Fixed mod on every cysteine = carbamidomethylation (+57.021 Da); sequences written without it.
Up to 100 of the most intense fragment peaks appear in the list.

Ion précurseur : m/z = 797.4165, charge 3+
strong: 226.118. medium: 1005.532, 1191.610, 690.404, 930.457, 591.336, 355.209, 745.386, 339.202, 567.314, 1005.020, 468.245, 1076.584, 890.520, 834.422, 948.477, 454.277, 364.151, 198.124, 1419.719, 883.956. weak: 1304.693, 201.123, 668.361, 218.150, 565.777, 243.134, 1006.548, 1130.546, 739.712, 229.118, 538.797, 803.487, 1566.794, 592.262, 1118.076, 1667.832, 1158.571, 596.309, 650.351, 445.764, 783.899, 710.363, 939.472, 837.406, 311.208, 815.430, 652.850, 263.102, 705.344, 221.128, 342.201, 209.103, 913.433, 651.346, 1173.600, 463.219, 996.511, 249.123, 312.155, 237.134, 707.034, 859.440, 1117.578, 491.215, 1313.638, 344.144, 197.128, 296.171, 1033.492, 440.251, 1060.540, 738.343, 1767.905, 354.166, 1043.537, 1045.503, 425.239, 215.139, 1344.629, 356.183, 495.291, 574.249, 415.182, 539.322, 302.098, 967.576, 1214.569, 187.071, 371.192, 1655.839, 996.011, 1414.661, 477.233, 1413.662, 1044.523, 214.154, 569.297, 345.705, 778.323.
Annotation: 218.15 -> y2 +AK, 355.21 -> y3 +H, 454.28 -> y4 +V, 591.34 -> y5 +H, 296.17 -> y5^2, 690.40 -> y6 +V, 345.71 -> y6^2, 803.49 -> y7 +I, 890.52 -> y8 +S, 445.76 -> y8^2, 1076.58 -> y10 +AD, 538.80 -> y10^2, 1191.61 -> y11 +D, 596.31 -> y11^2, 1304.69 -> y12 +I, 652.85 -> y12^2, 1419.72 -> y13 +D, 710.36 -> y13^2, 1566.79 -> y14 +F, 783.90 -> y14^2, 1667.83 -> y15 +T, 834.42 -> y15^2, 883.96 -> y16^2 +V, 948.48 -> y17^2 +E, 1005.02 -> y18^2 +I, 1117.58 -> y20^2 +PQ, 745.39 -> y20^3, 495.29 -> b5, 201.12 -> y2-NH3, 1173.60 -> y11-H2O, 939.47 -> y17-H2O^2, 996.01 -> y18-H2O^2, 996.51 -> y18-NH3^2, 1060.54 -> y19-NH3^2, 187.07 -> DA internal, 197.13 -> VP internal, 198.12 -> PQ-CO internal, 209.10 -> HA internal, 215.14 -> IE-CO internal, 221.13 -> TF-CO internal, 226.12 -> PQ internal, 229.12 -> EV internal, 237.13 -> VH internal, 243.13 -> IE internal, 249.12 -> TF internal, 263.10 -> FD internal, 302.10 -> DAD internal, 339.20 -> PQI internal, 342.20 -> IEV internal, 344.14 -> DID internal, 364.15 -> TFD internal, 371.19 -> QIE internal, 415.18 -> DIDA internal, 463.22 -> VTFD internal, 468.25 -> PQIE internal, 477.23 -> EVTF internal, 491.22 -> FDID internal, 567.31 -> PQIEV internal, 668.36 -> PQIEVT internal, 1118.08 -> y20^2 13C
Proposed peptides:
1. GVPQIEVTFDIDADSIVHVHAK | very high, 99%
PTMs: none
Formula: C107H168N28O34
Calculated monoisotopic mass: 2389.2278 Da
Precursor error: -0.0 ppm
Cleavages seen: 17 of 21
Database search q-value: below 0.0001
Protein's organism: Chaetomium thermophilum
Observed mass: 2389.228 Da

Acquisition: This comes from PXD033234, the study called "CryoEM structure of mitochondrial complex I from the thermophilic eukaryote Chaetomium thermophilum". The sample was prepared from Thermochaetoides thermophila. The sample: material: purified mitochondrial complex I. Enzymatic digestion was performed using trypsin. Spectra were acquired by HCD fragmentation; the instrument was Orbitrap Fusion Lumos.